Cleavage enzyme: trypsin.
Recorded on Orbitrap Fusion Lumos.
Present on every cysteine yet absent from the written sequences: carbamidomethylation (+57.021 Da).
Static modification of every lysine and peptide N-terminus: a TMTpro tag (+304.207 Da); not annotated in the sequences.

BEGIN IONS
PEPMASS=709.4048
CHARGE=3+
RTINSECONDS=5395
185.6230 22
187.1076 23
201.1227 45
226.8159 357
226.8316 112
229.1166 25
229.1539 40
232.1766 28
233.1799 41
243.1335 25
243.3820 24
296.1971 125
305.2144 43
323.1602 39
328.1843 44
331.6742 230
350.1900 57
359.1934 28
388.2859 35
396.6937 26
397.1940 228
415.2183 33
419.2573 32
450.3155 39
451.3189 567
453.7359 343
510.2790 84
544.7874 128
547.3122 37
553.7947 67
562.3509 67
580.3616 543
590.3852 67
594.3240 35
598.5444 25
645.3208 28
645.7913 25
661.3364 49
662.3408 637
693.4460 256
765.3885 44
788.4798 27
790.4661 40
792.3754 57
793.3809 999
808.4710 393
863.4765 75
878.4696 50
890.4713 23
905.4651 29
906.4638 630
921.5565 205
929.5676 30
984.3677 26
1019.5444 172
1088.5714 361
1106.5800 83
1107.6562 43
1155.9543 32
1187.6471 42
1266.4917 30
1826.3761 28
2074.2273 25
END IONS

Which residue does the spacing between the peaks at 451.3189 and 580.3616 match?
A gap of 129.0427 fits glutamate (E), residue mass 129.0426.

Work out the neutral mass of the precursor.
2125.193 Da, obtained as 3 × (m/z − 1.00728).

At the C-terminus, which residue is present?
That is lysine (K).

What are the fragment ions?
451.3189 (y(1)), 580.3616 (y(2)), 693.4460 (y(3)), 808.4710 (y(4)), 921.5565 (y(5)), 1107.6562 (y(7)), 419.2573 (b(1)), 547.3122 (b(2)), 662.3408 (b(3)), 793.3809 (b(4)), 906.4638 (b(5)), 1019.5444 (b(6)), 1106.5800 (b(7)), 562.3509 (y(2)-H2O), 790.4661 (y(4)-H2O), 645.3208 (b(3)-NH3), 1088.5714 (b(7)-H2O), 1187.6471 (b(8)-H2O), 765.3885 (a(4)), 878.4696 (a(5)), 187.1076 (int(SV)), 201.1227 (int(LS)), 229.1166 (int(LD)), 243.1335 (int(LE)), 328.1843 (int(VLD)), 415.2183 (int(SVLD)), 305.2144 (cleaved tag)

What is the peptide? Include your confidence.
1) NQDMLLSVLDLEK | 0.99